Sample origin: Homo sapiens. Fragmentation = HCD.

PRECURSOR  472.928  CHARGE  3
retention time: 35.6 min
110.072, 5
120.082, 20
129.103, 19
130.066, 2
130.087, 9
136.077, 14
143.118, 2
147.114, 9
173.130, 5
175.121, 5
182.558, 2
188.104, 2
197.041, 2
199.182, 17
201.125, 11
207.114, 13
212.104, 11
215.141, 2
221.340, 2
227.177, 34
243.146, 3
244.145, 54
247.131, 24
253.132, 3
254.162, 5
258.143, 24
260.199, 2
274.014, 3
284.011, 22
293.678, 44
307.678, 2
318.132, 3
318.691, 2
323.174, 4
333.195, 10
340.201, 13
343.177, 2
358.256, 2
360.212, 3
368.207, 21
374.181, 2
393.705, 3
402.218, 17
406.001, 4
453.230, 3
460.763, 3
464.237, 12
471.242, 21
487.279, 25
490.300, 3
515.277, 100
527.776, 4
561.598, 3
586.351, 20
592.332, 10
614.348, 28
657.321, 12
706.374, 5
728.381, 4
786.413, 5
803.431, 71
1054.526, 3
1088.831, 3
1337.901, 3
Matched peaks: 147.11 y1 | 333.20 y2 | 464.24 y3 | 592.33 y4 | 706.37 y5 | 803.43 y6 | 402.22 y6²⁺ | 254.16 b2 | 368.21 b3 | 515.28 b4 | 258.14 b4²⁺ | 614.35 b5 | 307.68 b5²⁺ | 129.10 y1-H2O | 130.09 y1-NH3 | 786.41 y6-NH3 | 393.71 y6-NH3²⁺ | 487.28 a4 | 586.35 a5 | 212.10 internal-PN | 243.15 internal-NK | 318.13 internal-MW | 340.20 internal-PNK | 471.24 internal-PNKM | 657.32 internal-PNKMW | 120.08 imm. F
Shortlist: {"PRNFVPNKMWK": "99%"}
Monoisotopic mass: 1415.7496 Da | Backbone bonds with an ion: 9 of 10 | Organism: Homo sapiens | Precursor neutral mass: 1415.762 Da